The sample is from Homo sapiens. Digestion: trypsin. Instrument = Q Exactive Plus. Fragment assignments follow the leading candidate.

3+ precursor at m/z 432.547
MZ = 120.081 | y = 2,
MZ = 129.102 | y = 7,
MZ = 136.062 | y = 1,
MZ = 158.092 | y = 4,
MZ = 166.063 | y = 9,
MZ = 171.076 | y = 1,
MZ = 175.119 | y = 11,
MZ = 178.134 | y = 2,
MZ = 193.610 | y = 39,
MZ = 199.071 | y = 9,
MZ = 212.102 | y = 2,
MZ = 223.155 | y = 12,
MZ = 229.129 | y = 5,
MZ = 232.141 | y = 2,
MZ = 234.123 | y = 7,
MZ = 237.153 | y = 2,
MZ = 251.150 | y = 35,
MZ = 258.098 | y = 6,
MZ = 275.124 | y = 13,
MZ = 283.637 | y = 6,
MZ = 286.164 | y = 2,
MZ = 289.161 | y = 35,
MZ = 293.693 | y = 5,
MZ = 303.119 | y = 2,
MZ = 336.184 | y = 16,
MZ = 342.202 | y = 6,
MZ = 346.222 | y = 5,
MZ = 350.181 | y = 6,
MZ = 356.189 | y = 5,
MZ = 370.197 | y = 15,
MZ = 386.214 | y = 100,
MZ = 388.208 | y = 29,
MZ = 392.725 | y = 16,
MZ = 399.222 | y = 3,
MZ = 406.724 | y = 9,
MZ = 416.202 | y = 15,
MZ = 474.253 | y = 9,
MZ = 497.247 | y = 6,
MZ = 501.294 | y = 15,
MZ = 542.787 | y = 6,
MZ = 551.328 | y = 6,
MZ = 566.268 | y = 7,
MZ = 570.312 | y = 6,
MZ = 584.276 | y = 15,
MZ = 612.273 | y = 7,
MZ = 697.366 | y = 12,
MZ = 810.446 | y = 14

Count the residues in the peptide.
Residues: 11.

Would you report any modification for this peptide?
Yes. Mods: phosphorylation on S6.

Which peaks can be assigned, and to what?
158.09: y1-NH3
175.12: y1
193.61: y4++
212.10: PGG internal
223.16: a2
232.14: y2
251.15: b2
275.12: HH internal
289.16: y3
342.20: b6-H3PO4++
370.20: b3-H2O
386.21: y4
388.21: b3
406.72: b7-H3PO4++
474.25: y9-H3PO4++
497.25: y5-H2O
501.29: b4
542.79: y10-H3PO4++
584.28: y6-H3PO4
697.37: y7-H3PO4
810.45: y8-H3PO4

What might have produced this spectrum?
IHHLLS(+79.97)EPGGR (confidence 0.99)

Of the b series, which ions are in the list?
b2, b3 and b4.

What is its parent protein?
Golgin subfamily A member 8S (GOLGA8S, H3BPF8), residues 498 to 508; the same sequence is also encoded elsewhere (other genes: 5).

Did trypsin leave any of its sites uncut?
No site was missed.

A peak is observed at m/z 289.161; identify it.
The ion at m/z 289.161 is y3, corresponding to the last 3 residues (GGR), charge 1+.